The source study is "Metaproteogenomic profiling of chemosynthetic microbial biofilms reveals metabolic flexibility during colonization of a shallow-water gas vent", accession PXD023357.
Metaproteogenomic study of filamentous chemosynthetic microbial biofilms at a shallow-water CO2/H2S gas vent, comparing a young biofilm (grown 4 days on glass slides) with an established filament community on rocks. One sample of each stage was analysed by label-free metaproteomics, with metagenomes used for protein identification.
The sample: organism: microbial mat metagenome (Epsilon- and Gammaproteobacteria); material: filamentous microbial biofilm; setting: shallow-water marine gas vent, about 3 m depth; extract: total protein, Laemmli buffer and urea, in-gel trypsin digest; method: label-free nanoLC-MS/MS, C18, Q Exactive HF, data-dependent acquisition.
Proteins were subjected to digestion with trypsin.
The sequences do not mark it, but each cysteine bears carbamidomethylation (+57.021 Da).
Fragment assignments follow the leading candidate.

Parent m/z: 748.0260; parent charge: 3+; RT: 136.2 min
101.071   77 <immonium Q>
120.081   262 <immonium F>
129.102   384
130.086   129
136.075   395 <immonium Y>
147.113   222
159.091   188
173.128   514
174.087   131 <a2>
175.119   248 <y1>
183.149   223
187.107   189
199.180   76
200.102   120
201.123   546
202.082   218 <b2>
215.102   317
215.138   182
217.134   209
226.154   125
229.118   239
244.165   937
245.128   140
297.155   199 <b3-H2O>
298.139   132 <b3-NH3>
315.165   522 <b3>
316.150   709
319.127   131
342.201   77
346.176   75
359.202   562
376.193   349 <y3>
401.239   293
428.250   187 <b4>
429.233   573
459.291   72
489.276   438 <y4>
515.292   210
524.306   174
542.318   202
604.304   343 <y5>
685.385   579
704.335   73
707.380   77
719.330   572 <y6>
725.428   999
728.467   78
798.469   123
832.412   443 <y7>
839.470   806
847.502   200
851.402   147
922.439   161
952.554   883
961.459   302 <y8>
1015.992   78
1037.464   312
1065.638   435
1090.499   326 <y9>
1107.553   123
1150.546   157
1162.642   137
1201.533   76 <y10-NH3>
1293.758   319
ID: NSIIYFGASAQEELDDISNR (confidence 99%)
Mods: none; Precursor mass error: +0.5 ppm; Explained intensity: 28%; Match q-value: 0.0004; Residues the ladder does not order: N1-S2, Y5-Q11, S18-N19
Probable second peptide in the scan: TVDIILNPLGVPSR, charge 2, m/z 747.44; its peaks: b2 201.12, b3 316.15, y3 359.20, b4 429.23, y5 515.29, b5 542.32, y7 725.43, y8 839.47, y9 952.55, y10 1065.64